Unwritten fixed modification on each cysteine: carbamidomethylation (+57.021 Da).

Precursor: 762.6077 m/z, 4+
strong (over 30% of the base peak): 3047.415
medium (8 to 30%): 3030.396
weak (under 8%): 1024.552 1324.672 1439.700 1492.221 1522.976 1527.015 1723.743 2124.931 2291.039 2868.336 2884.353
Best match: YPIEHGIITNWDDM[Oxidation]EK[hydroxyisobutyryl]IWHHTFY [about even, 40%]
Fragment annotation:
1024.552,b9
1324.672,b11
1439.700,b12
1723.743,y12
2124.931,y15
2884.353,y22
3047.415,parent

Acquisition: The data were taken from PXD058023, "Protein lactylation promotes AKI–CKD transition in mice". Sampled organism(s): Mus musculus. Experimental condition: material: kidney. Proteins were subjected to digestion with trypsin. Acquired on timsTOF Pro. Peaks come from MaxQuant's processed lists, in which most multiply charged fragments are given as 1+.